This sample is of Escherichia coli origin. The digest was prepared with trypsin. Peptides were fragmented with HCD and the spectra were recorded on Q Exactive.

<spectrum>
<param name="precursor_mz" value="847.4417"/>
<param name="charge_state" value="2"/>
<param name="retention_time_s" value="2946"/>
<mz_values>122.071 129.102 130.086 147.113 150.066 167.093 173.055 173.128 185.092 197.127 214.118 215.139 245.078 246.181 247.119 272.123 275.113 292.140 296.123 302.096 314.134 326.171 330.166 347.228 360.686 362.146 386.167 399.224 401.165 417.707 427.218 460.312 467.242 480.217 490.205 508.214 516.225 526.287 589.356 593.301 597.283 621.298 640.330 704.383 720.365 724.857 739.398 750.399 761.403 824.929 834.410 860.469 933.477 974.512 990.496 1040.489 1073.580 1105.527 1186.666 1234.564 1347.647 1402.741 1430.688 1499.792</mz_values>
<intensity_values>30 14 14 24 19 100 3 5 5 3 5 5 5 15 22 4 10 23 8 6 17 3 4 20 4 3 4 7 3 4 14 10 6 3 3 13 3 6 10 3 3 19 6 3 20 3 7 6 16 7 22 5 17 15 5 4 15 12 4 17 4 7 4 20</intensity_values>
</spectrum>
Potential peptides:
- H[Carbamidomethyl]PSEIVNVGDEITVK (more likely than not)
- [Carbamidomethyl]-HPSEIVNVGDEITVK (less likely)
Protein match: Small ribosomal subunit protein bS1 (rpsA, P0AG69)
Residues: 230-244
Neutral mass: 1692.869 Da
Annotated peaks, taking the likeliest candidate: 147.113 y1; 246.181 y2; 347.228 y3; 460.312 y4; 589.356 y5; 704.383 y6; 761.403 y7; 860.469 y8; 974.512 y9; 1073.580 y10; 1186.666 y11; 1402.741 y13; 1499.792 y14; 750.399 y14(2+); 292.140 b2; 508.214 b4; 621.298 b5; 720.365 b6; 834.410 b7; 417.707 b7(2+); 933.477 b8; 467.242 b8(2+); 990.496 b9; 1105.527 b10; 1234.564 b11; 1347.647 b12; 724.857 b13(2+); 129.102 y1-18; 130.086 y1-17; 490.205 b4-18; 1430.688 b13-18; 167.093 a1; 480.217 a4; 593.301 a5; 173.055 internal-GD; 185.092 internal-PS; 197.127 internal-IT-18; 214.118 internal-VN; 215.139 internal-IT; 245.078 internal-DE; 272.123 internal-VGD; 296.123 internal-PSE-18; 302.096 internal-GDE; 314.134 internal-PSE; 330.166 internal-SEI; 386.167 internal-NVGD; 401.165 internal-VGDE; 427.218 internal-PSEI; 526.287 internal-PSEIV; 640.330 internal-PSEIVN